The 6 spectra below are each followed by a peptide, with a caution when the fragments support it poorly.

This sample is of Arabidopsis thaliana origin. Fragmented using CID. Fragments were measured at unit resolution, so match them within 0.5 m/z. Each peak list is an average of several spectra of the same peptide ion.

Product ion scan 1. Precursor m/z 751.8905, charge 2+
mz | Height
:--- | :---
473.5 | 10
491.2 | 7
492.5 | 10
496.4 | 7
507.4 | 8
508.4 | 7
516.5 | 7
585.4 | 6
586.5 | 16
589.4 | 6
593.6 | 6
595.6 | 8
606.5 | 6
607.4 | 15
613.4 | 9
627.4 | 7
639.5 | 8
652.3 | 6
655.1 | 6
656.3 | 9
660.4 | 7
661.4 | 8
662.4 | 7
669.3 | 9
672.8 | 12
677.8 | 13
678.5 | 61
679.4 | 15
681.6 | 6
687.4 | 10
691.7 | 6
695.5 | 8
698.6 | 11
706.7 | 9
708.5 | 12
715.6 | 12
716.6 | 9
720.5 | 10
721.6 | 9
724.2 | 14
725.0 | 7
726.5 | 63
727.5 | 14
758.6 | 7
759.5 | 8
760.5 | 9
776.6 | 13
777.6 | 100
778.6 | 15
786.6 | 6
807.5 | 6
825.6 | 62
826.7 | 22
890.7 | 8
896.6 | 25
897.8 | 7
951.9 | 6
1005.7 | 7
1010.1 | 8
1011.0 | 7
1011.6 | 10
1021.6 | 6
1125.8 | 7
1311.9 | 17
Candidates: {"VVDLADIVAN(deam)N(deam)W(ox)K(me2)": "secure, 99%"}
Interpreted peaks: a6 at 585.4, y4-H2O at 589.4, y4 at 607.4, b6 at 613.4, y5-H2O at 660.4, y5-NH3 at 661.4, y5 at 678.5, y5 isotope at 679.4, b7-H2O at 708.5, b7 at 726.5, b7 isotope at 727.5, y6-H2O at 759.5, y6 at 777.6, y6 isotope at 778.6, b8-H2O at 807.5, b8 at 825.6, b8 isotope at 826.7, y7 at 890.7, b9 at 896.6, y8 at 1005.7, b10 at 1011.6

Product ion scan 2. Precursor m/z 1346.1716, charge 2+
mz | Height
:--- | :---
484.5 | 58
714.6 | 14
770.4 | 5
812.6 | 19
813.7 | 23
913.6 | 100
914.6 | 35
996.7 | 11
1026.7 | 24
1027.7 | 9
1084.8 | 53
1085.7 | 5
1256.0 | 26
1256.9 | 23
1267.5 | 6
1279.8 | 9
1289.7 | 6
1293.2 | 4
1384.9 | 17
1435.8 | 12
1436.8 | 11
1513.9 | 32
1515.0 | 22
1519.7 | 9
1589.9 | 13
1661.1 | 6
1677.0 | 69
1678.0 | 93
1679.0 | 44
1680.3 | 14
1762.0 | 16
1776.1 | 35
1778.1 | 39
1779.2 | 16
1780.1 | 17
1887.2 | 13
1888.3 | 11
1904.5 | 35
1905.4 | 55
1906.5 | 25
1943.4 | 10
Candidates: {"LEGDSATIQVYEETAGLTVN(deam)DPVLR": "favoured, 70%", "LEGDSATIQ(deam)VYEETAGLTVNDPVLR": "outside chance, 15%"}
Interpreted peaks under the best match: y4 at 484.5, y6 at 714.6, b8-NH3 at 770.4, y7 at 813.7, b10-H2O at 996.7, y9 at 1027.7, y10 at 1084.8, y10 isotope at 1085.7, y12 at 1256.9, b13 at 1435.8, b13 isotope at 1436.8, y14 at 1515.0, b15-H2O at 1589.9, y15-NH3 at 1661.1, y15 at 1678.0, y15 isotope at 1679.0, b17 at 1778.1, b17 isotope at 1779.2, y17-H2O at 1887.2, y17-H2O isotope at 1888.3

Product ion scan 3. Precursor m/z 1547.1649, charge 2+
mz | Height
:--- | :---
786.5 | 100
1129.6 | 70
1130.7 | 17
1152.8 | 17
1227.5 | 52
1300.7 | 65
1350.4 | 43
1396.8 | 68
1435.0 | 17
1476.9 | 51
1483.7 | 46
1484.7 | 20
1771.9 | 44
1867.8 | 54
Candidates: {"(me2)-K(me2)LPVYEPSLS(ph)EDEEDSGS(ph)ERDNPEK(me2)": "outside chance, 20%", "(me2)-K(me2)LPVYEPSLS(ph)EDEEDS(ph)GSERDNPEK(me2)": "outside chance, 15%", "(me2)-K(me2)LPVYEPS(ph)LSEDEEDSGS(ph)ERDNPEK(me2)": "outside chance, 15%", "(me2)-K(me2)LPVY(ph)EPSLSEDEEDSGS(ph)ERDNPEK(me2)": "outside chance, 10%"}
Interpreted peaks under the best match: y6 or b6 at 786.5, b10-H3PO4 at 1152.8, y21 2+ at 1300.7, y22 2+ at 1350.4, b12-H3PO4 at 1396.8, b12-H2O at 1476.9, b15 at 1867.8

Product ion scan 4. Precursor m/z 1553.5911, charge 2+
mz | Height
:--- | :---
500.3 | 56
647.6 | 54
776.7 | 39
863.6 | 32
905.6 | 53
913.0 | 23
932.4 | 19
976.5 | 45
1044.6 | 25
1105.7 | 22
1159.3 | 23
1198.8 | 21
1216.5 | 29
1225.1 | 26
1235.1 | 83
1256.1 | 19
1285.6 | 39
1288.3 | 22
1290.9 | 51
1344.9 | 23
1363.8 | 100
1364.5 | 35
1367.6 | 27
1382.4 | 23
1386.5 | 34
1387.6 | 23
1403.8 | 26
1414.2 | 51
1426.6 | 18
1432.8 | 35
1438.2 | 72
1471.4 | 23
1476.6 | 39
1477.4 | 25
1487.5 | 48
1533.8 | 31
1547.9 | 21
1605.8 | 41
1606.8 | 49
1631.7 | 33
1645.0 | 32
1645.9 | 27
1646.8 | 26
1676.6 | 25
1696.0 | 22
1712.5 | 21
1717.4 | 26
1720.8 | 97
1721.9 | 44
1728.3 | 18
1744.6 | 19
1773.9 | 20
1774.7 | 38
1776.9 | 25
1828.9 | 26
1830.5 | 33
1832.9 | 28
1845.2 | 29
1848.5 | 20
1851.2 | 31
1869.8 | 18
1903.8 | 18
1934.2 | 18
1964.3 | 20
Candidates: {"(me2)-ETGGYES(ph)ES(ph)EEDELEEEAEEFVPEK(me2)": "outside chance, 30%", "(me2)-ETGGY(ph)ES(ph)ESEEDELEEEAEEFVPEK(me2)": "outside chance, 20%", "(me2)-ET(ph)GGYESES(ph)EEDELEEEAEEFVPEK(me2)": "outside chance, 15%", "(me2)-ET(ph)GGY(ph)ESESEEDELEEEAEEFVPEK(me2)": "outside chance, 15%"}
Interpreted peaks under the best match: y4 at 500.3, y5 at 647.6, y6 at 776.7, b8-H3PO4 at 863.6, y7 at 905.6, y8 at 976.5, y9 at 1105.7, b10-H3PO4 at 1159.3, y10-H2O at 1216.5, b11-H3PO4 at 1288.3, y11 at 1363.8, y21 2+ at 1367.6, b11 at 1386.5, b11 isotope at 1387.6, y12 at 1476.6, y13 at 1605.8, y13 isotope at 1606.8, y14 at 1720.8, y14 isotope at 1721.9, b15-H3PO4 at 1774.7, y15-NH3 at 1832.9, b16-H3PO4 at 1903.8

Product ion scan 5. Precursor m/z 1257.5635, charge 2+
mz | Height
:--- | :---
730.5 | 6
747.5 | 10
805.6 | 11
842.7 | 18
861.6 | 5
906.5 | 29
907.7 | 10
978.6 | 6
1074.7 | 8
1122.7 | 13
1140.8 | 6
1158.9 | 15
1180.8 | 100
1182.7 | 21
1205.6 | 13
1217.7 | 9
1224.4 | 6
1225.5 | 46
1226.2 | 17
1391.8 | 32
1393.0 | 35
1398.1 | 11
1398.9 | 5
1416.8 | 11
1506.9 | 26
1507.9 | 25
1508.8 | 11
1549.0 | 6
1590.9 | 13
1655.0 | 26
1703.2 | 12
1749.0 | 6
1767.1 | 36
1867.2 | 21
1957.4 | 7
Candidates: {"GNEM(ox)AEVLM(ox)DFPQ(deam)LTM(ox)TLPDGR": "favoured, 75%", "GN(deam)EM(ox)AEVLM(ox)DFPQLTM(ox)TLPDGR": "outside chance, 15%"}
Interpreted peaks under the best match: b7-NH3 at 730.5, b7 at 747.5, y7 at 805.6, b8-H2O at 842.7, y8 at 906.5, y8 isotope at 907.7, b10 at 1122.7, y12 at 1393.0, b14-H2O at 1590.9, y14 at 1655.0, y16 at 1867.2

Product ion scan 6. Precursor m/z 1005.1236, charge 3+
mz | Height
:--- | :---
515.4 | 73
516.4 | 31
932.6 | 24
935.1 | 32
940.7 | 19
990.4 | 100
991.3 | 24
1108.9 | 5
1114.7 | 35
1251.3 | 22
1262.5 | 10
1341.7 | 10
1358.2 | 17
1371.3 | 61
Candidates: {"(me2)-K(me2)LPVYEPSLSEDEEDS(ph)GSERDNPEK(me2)": "outside chance, 20%", "(me2)-K(me2)LPVYEPSLSEDEEDSGS(ph)ERDNPEK(me2)": "outside chance, 20%", "(me2)-K(me2)LPVYEPSLS(ph)EDEEDSGSERDNPEK(me2)": "outside chance, 10%", "(me2)-K(me2)LPVYEPS(ph)LSEDEEDSGSERDNPEK(me2)": "outside chance, 5%"}
Interpreted peaks under the best match: y4 at 515.4, y4 isotope at 516.4, b19 2+ or y19 2+ at 1114.7, y11 at 1341.7, b24-H3PO4 2+ at 1371.3